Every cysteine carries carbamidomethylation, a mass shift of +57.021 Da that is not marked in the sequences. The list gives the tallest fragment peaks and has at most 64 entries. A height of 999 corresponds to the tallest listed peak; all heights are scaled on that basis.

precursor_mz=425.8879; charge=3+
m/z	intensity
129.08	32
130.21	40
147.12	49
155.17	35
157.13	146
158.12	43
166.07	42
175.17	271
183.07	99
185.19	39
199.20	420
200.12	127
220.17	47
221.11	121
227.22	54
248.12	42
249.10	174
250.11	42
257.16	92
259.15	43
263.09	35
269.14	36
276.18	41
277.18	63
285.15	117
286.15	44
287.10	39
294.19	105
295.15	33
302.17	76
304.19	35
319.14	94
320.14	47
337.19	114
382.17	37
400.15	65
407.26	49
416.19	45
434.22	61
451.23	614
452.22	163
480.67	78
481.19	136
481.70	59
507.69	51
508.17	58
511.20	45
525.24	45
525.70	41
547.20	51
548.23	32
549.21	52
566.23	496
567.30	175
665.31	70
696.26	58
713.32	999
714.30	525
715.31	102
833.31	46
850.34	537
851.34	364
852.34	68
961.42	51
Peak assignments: 157.13 y1-H2O, 175.17 y1, 199.20 a2, 227.22 b2, 304.19 y2, 434.22 y3-NH3, 451.23 y3, 452.22 y3 iso1, 481.19 y7-NH3++ or y7-H2O++, 525.24 y8++, 549.21 y4-NH3, 566.23 y4, 567.30 y4 iso1, 696.26 y5-NH3, 713.32 y5, 714.30 y5 iso1, 833.31 y6-NH3, 850.34 y6, 851.34 y6 iso1, 961.42 y7-NH3
Best match: LIAQHFDFER, secure
Elemental formula: C59H86N16O16
Monoisotopic mass: 1274.6408 Da
Precursor mass error: +0.9 ppm
Matched intensity: 66%
Bonds covered: 7 of 9
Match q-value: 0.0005
Measured neutral mass: 1274.642 Da
Residues the ladder does not order: A3-Q4

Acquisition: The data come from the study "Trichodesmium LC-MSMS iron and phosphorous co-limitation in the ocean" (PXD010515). The sample under study is from Trichodesmium erythraeum IMS101. Digestion was done with trypsin. Analysis was carried out on Orbitrap Fusion. Fragment tolerance: 0.5 m/z.